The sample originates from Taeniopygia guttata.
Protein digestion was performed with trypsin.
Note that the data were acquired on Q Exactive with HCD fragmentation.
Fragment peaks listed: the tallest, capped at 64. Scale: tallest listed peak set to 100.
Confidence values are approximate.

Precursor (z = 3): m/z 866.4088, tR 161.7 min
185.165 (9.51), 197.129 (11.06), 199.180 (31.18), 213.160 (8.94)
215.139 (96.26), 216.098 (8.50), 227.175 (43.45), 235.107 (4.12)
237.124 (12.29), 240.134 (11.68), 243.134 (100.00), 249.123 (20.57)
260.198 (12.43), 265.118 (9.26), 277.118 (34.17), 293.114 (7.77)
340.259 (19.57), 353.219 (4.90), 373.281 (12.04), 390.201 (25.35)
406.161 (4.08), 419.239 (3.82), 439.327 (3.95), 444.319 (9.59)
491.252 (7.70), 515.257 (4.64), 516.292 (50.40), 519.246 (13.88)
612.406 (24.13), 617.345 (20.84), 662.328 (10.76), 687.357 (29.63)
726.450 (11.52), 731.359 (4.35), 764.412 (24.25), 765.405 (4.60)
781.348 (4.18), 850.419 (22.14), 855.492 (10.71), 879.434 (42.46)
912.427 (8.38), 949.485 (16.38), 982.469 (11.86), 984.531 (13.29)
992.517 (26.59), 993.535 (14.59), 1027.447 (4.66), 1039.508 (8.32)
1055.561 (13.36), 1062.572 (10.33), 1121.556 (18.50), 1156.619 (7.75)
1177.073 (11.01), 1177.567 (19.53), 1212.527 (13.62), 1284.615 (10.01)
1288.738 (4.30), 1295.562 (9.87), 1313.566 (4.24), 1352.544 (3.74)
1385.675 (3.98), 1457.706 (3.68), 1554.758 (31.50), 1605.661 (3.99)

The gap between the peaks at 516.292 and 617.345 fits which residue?
The peaks are 101.053 apart, matching threonine (T) with residue mass 101.048.

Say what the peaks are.
419.239 y3 +PFR, 516.292 y4 +P, 617.345 y5 +T, 764.412 y6 +F, 879.434 y7 +D, 992.517 y8 +I, 1121.556 y9 +E, 1284.615 y10 +Y, 1385.675 y11 +T, 215.139 b2 +IT, 515.257 b4 +YH, 912.427 b8, 1027.447 b9 +D, 1212.527 b11 +GQ, 1313.566 b12 +T, 1605.661 b14 +YE, 197.129 b2-18, 1295.562 b12-18

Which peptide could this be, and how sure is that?
ITYHPDGQDGQTYEIDFTPPFR (probable)

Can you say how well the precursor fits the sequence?
The m/z should be 866.4030 in theory, so the error is +6.7 ppm.